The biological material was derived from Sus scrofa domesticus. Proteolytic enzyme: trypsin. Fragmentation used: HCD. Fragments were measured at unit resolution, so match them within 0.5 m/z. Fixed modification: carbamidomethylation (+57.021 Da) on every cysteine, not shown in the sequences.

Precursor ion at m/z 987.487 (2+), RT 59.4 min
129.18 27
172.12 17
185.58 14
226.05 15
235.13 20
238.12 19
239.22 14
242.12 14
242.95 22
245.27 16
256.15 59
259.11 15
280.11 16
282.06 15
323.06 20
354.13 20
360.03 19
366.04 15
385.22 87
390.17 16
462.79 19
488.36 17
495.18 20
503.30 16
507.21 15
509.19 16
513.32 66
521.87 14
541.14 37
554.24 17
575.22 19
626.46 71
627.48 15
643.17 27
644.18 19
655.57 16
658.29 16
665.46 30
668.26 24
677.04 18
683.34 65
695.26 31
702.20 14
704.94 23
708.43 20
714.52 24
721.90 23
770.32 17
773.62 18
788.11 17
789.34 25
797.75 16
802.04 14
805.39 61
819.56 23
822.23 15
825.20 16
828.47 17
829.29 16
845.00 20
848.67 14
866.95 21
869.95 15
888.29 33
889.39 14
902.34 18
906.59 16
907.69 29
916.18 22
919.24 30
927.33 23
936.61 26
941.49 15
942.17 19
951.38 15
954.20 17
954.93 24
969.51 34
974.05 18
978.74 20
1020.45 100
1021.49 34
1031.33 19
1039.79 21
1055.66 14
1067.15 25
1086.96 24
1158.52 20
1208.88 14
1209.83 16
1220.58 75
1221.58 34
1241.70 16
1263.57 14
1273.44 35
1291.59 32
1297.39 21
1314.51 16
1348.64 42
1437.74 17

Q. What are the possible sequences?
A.
1. [Formyl]-NLEQLGATVTNPGGSGTSSR (90%)

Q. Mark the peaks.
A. 507.21 -> y5 | 708.43 -> y8 | 805.39 -> y9 | 919.24 -> y10 | 1020.45 -> y11 | 1220.58 -> y13 | 1291.59 -> y14 | 1348.64 -> y15 | 256.15 -> b2 | 385.22 -> b3 | 513.32 -> b4 | 626.46 -> b5 | 683.34 -> b6 | 1055.66 -> b10 | 238.12 -> b2-H2O | 495.18 -> b4-H2O | 978.74 -> parent-H2O²⁺ | 627.48 -> b5+i | 1021.49 -> y11+i | 1221.58 -> y13+i

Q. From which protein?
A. Syntaxin-binding protein 1 (A0A480K7E6), residues 455 to 474 (shared; other genes: 2).